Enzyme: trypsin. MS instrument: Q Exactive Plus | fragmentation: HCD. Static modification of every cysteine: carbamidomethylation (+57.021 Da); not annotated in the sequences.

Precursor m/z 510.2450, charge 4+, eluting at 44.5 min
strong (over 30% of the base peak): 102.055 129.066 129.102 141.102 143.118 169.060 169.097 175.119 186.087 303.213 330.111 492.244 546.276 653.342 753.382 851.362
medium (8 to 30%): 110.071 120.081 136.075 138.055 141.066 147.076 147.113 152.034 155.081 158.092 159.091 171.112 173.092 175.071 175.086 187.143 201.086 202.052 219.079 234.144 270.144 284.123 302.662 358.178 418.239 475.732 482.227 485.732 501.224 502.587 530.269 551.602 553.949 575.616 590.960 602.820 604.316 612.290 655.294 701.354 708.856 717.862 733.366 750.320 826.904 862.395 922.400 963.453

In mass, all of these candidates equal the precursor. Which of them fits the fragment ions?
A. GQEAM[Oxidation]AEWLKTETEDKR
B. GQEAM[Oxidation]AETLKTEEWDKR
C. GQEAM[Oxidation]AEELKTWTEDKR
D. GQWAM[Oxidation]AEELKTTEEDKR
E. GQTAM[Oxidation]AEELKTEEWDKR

B fits best.

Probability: 0.99
Marked peaks: 175.119 (y1) | 303.213 (y2) | 418.239 (y3) | 604.316 (y4) | 302.662 (y4(2+)) | 733.366 (y5) | 862.395 (y6) | 963.453 (y7) | 482.227 (y7(2+)) | 546.276 (y8(2+)) | 602.820 (y9(2+)) | 653.342 (y10(2+)) | 717.862 (y11(2+)) | 753.382 (y12(2+)) | 502.587 (y12(3+)) | 826.904 (y13(2+)) | 551.602 (y13(3+)) | 186.087 (b2) | 358.178 (y5-H2O(2+)) | 708.856 (y11-H2O(2+)) | 169.060 (b2-NH3) | 158.092 (a2) | 173.092 (EA-CO internal) | 201.086 (EA internal) | 219.079 (AM[Oxidation] internal) | 102.055 (imm(E)) | 159.091 (imm(W))